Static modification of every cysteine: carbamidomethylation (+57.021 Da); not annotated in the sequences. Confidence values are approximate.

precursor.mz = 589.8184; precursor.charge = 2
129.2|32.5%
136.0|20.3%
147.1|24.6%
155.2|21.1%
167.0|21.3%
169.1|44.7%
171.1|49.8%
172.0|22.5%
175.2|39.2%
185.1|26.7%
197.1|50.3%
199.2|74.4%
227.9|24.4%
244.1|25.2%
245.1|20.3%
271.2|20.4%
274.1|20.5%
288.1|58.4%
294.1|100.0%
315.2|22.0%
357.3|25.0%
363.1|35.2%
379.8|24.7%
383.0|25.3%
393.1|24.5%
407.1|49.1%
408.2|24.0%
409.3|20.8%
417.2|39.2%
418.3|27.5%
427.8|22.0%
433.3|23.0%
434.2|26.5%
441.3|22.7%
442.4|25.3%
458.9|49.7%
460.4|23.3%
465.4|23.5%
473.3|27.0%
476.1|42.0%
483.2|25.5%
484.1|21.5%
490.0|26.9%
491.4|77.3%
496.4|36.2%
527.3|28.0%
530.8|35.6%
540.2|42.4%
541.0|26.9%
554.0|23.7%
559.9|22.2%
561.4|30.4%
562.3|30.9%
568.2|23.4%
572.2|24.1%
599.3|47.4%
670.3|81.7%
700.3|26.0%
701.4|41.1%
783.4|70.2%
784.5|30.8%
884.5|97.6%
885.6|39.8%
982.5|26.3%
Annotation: 169.1 = a_2, 175.2 = y_1, 197.1 = b_2, 271.2 = y_2-NH3, 288.1 = y_2, 417.2 = y_3, 441.3 = y_7++, 599.3 = y_5-H3PO4, 670.3 = y_6-H3PO4, 783.4 = y_7-H3PO4, 784.5 = y_7-H3PO4 M+1, 884.5 = y_8-H3PO4, 885.6 = y_8-H3PO4 M+1, 982.5 = y_8
Interpretation: VPTLAS(+79.97)LEIR
Confidence: 0.95
Elemental formula: C49H88N13O18P
Monoisotopic mass: 1177.6108 Da
Precursor error: +9.7 ppm
Share of listed intensity explained: 30%
Source protein: High-affinity potassium transport protein (TRK1, P12685)
Location: 10-19
Species: Saccharomyces cerevisiae
Observed mass: 1177.622 Da

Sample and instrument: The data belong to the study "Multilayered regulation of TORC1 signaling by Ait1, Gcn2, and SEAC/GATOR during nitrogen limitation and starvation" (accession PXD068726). The biological source of the sample is Saccharomyces cerevisiae. Proteins were proteolysed with trypsin. MS instrument: Orbitrap Fusion Lumos. Fragment masses are of low resolution, good to about 0.5 m/z.